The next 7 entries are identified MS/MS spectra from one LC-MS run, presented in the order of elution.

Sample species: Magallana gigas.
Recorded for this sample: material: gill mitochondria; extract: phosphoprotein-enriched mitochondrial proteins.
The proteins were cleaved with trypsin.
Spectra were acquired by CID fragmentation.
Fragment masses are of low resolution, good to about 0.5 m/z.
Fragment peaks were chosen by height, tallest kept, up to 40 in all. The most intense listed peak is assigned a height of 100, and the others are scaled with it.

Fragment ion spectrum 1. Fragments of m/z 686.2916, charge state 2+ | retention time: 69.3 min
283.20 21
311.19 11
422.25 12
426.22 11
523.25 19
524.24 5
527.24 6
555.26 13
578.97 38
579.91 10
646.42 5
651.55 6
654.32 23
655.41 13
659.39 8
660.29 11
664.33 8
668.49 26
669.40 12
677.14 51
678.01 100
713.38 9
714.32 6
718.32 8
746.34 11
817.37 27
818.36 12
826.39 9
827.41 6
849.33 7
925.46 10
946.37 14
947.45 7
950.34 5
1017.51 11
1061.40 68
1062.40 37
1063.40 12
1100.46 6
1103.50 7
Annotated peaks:
m/z 283.20: a2+
m/z 311.19: b2+
m/z 422.25: y4+
m/z 426.22: b3+
m/z 523.25: y5+
m/z 524.24: y5+ 13C
m/z 527.24: a4+
m/z 555.26: b4+
m/z 654.32: y6+
m/z 655.41: y6+ 13C
m/z 677.14: prec-H2O++
m/z 718.32: b5+
m/z 817.37: y7+
m/z 818.36: y7+ 13C
m/z 849.33: b6+
m/z 946.37: y8+
m/z 947.45: y8+ 13C
m/z 950.34: b7+
m/z 1061.40: y9+
m/z 1062.40: y9+ 13C
Best hit: FYDEYMTSTSK
Match probability: 0.99
Calculated mass: 1370.5700 Da
Precursor mass error: -1.0 ppm
Backbone bonds with an ion: 6 of 10
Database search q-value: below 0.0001

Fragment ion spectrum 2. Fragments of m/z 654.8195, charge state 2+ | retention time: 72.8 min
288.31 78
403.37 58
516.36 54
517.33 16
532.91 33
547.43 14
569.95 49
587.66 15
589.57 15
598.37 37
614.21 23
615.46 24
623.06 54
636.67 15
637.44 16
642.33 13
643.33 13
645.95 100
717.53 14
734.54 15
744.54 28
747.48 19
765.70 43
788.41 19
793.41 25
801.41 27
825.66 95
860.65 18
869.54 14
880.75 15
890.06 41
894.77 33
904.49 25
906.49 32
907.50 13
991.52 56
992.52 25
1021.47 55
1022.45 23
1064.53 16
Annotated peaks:
m/z 288.31: y2+
m/z 403.37: y3+
m/z 516.36: y4+
m/z 517.33: y4+ 13C
m/z 569.95: y9++
m/z 598.37: y10++
m/z 615.46: y5+
m/z 645.95: prec-H2O++
m/z 744.54: y6+
m/z 793.41: b7+
m/z 904.49: y7+
m/z 906.49: b8+
m/z 907.50: b8+ 13C
m/z 991.52: y8+
m/z 992.52: y8+ 13C
m/z 1021.47: b9+
m/z 1022.45: b9+ 13C
Best hit: LGM(+15.99)SC(+57.02)EVIDLR
Match probability: 0.99
Calculated mass: 1307.6214 Da
Precursor mass error: +2.4 ppm
Backbone bonds with an ion: 9 of 10
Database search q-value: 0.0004

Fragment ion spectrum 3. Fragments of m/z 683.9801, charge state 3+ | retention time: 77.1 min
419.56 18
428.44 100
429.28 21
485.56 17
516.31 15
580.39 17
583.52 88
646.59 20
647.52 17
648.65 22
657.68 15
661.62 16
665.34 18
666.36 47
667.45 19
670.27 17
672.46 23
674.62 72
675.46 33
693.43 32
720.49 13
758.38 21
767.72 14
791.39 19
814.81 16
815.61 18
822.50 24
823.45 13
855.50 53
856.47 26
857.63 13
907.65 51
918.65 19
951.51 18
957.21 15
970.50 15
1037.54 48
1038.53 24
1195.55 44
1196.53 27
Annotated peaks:
m/z 428.44: y8++
m/z 516.31: y4+
m/z 580.39: b5+
m/z 670.27: y6-NH3+ or y12-H2O++
m/z 693.43: b6+
m/z 758.38: y7+
m/z 822.50: b7+
m/z 823.45: b7+ 13C
m/z 855.50: y8+
m/z 856.47: y8+ 13C
m/z 907.65: y16++
m/z 951.51: b8+
m/z 957.21: y17++
m/z 970.50: y9+
m/z 1195.55: b10+
m/z 1196.53: b10+ 13C
Best hit: HVDDLIEEEDPAGNGFHR
Match probability: 0.99
Calculated mass: 2048.9188 Da
Precursor mass error: -0.2 ppm
Backbone bonds with an ion: 10 of 17
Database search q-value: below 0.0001

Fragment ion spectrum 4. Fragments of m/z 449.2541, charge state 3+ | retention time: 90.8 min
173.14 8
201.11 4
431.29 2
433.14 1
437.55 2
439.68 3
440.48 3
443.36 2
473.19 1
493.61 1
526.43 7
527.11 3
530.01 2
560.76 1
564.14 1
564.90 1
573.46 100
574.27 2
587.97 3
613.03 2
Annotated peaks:
m/z 173.14: a2+
m/z 201.11: b2+
m/z 527.11: b10++
m/z 573.46: y10++
Best hit: SISLSLLNSHFK
Match probability: 0.90
Calculated mass: 1344.7402 Da
Precursor mass error: +0.2 ppm
Backbone bonds with an ion: 2 of 11
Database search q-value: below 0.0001

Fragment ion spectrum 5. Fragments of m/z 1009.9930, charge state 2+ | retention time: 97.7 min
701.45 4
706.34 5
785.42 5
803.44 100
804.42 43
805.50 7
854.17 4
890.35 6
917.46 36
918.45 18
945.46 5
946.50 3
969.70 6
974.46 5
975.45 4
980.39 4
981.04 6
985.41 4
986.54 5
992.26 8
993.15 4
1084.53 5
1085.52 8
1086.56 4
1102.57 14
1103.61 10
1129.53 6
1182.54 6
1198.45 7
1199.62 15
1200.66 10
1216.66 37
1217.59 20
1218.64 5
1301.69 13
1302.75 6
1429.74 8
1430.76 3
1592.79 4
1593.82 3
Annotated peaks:
m/z 701.45: b7-NH3+
m/z 706.34: y6+
m/z 785.42: y7-H2O+
m/z 803.44: y7+
m/z 804.42: y7+ 13C
m/z 854.17: y15++
m/z 890.35: b9+
m/z 917.46: y8+
m/z 918.45: y8+ 13C
m/z 974.46: y18++
m/z 985.41: b10-H2O+
m/z 986.54: b10-NH3+
m/z 1084.53: b11-H2O+
m/z 1085.52: b11-NH3+
m/z 1086.56: b11-NH3+ 13C
m/z 1102.57: b11+
m/z 1103.61: b11+ 13C
m/z 1129.53: y10+
m/z 1199.62: b12-NH3+
m/z 1200.66: b12-NH3+ 13C
m/z 1216.66: b12+
m/z 1217.59: b12+ 13C
m/z 1301.69: y12+
m/z 1302.75: y12+ 13C
m/z 1429.74: y13+
m/z 1430.76: y13+ 13C
m/z 1592.79: y14+
m/z 1593.82: y14+ 13C
Best hit: AGAINYQGDLVNPPEFGEK
Match probability: 0.99
Calculated mass: 2017.9745 Da
Precursor mass error: -1.5 ppm
Backbone bonds with an ion: 9 of 18
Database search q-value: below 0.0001

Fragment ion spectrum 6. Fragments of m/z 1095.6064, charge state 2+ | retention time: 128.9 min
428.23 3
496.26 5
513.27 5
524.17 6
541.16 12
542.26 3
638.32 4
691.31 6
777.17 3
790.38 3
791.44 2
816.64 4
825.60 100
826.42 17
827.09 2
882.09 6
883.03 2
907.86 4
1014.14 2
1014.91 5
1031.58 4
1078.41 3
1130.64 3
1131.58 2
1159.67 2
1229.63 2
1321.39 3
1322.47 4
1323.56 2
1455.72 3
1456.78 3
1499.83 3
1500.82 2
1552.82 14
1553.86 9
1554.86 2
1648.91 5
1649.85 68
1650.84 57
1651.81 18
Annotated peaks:
m/z 428.23: b4+
m/z 513.27: a5+
m/z 524.17: b5-NH3+
m/z 541.16: b5+
m/z 542.26: b5+ 13C
m/z 638.32: b6+
m/z 691.31: y6+
m/z 790.38: y7+
m/z 791.44: y7+ 13C
m/z 825.60: y15++
m/z 882.09: y16++
m/z 1031.58: y9+
m/z 1130.64: y10+
m/z 1159.67: b11+
m/z 1229.63: y11+
m/z 1455.72: y13+
m/z 1456.78: y13+ 13C
m/z 1499.83: b14+
m/z 1500.82: b14+ 13C
m/z 1552.82: y14+
m/z 1553.86: y14+ 13C
m/z 1649.85: y15+
m/z 1650.84: y15+ 13C
Best hit: LAENLPPPEVVQIVSQDTIK
Match probability: 0.90
Calculated mass: 2189.1943 Da
Precursor mass error: +1.8 ppm
Backbone bonds with an ion: 9 of 19
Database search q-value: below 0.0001

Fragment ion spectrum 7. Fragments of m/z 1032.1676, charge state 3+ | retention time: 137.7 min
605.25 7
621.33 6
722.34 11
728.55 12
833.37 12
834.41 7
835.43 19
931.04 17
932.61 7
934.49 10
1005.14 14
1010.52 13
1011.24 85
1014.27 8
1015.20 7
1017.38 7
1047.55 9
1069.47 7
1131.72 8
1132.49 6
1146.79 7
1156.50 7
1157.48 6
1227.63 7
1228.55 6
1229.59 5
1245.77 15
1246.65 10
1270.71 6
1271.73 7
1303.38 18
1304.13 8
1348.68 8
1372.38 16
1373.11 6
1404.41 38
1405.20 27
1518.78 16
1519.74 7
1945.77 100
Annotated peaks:
m/z 605.25: y5+
m/z 728.55: b12++
m/z 833.37: y7+
m/z 834.41: y7+ 13C
m/z 931.04: y25+++
m/z 932.61: y8+
m/z 934.49: b16++
m/z 1069.47: y9+
m/z 1131.72: b20++
m/z 1146.79: y21++
m/z 1156.50: y10+
m/z 1157.48: y10+ 13C
m/z 1227.63: y11+
m/z 1228.55: y11+ 13C
m/z 1245.77: b22++
m/z 1270.71: b10+
m/z 1303.38: b23++
m/z 1404.41: b25++
Best hit: (+42.01)-M(+15.99)DNQQQPVRDQGLISVASHVLDDSDIR
Match probability: 0.90
Calculated mass: 3093.4785 Da
Precursor mass error: +0.8 ppm
Backbone bonds with an ion: 12 of 26
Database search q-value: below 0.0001